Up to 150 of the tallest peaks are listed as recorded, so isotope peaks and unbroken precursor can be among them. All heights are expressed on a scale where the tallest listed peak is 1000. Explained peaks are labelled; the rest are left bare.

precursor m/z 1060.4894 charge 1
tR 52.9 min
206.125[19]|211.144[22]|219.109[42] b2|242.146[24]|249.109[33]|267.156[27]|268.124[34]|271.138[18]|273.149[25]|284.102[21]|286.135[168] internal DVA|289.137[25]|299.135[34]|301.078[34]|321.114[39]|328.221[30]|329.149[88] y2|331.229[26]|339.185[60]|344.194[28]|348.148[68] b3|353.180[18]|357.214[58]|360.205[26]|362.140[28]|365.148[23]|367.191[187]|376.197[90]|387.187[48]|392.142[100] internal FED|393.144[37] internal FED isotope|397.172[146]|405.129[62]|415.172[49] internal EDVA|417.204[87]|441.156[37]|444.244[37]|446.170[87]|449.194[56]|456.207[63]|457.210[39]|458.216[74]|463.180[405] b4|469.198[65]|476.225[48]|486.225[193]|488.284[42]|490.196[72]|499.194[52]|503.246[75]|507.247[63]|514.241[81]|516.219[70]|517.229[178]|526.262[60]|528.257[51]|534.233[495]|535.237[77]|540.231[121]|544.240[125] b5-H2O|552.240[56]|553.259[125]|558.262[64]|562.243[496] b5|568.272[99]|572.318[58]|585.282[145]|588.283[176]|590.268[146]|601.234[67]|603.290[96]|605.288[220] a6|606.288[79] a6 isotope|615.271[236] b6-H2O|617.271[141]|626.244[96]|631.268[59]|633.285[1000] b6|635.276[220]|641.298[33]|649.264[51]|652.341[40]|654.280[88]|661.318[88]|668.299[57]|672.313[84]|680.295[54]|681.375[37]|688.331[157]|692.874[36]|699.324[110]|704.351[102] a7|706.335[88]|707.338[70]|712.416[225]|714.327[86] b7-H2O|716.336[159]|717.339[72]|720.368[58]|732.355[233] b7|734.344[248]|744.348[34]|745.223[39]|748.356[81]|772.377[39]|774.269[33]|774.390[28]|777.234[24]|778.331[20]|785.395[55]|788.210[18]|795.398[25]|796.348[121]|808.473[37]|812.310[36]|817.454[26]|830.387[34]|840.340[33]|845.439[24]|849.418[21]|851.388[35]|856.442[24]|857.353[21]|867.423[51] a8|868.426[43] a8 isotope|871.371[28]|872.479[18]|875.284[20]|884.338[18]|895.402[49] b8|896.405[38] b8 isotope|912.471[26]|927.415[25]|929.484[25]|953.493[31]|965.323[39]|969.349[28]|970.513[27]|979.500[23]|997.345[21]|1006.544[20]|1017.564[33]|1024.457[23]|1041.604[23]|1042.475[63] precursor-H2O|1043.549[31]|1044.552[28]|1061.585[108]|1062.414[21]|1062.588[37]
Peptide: AFEDVAVYF
Posterior probability: 99%
Alternatives: none close
Modifications: none
Precursor mass error: -8.7 ppm
Bonds covered: 7 of 8
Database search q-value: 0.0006
Neutral mass: 1059.482 Da

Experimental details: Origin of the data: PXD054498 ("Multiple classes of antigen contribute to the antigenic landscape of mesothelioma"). Organism(s): Homo sapiens. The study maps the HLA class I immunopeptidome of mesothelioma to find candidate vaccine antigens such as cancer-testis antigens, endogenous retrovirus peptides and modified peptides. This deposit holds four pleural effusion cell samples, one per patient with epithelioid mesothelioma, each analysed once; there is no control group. Sample details: material: pleural effusion cells; clinical group: epithelioid malignant pleural mesothelioma; extract: HLA class I peptides (W6/32 immunoprecipitation). No protease was added before measurement. Measured on Bruker Daltonics timsTOF series.